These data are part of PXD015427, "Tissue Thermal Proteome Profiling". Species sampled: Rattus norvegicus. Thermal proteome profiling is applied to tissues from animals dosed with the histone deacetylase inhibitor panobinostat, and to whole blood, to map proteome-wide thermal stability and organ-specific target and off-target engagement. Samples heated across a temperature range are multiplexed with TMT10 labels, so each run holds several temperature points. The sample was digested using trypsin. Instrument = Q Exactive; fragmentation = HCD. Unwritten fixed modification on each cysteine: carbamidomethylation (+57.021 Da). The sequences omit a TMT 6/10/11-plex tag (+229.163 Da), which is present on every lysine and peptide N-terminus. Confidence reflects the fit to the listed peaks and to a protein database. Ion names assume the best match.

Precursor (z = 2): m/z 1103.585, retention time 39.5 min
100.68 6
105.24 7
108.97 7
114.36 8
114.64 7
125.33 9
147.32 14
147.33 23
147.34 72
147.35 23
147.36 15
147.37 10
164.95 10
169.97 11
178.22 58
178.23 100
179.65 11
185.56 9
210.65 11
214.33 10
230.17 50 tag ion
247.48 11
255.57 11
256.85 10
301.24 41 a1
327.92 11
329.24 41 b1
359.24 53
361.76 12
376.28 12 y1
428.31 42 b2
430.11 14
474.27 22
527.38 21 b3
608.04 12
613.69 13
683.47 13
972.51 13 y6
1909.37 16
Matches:
1) VVVLM[Oxidation]GSTSDLGHCEK (0.90)
Chemical formula: C88[13C]8H162N22[15N]2O30S2
Calculated monoisotopic mass: 2205.1539 Da
Intensity explained: 26%
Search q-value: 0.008
Neutral mass: 2205.155 Da
Order not shown by the fragments: L4-D10, L11-E15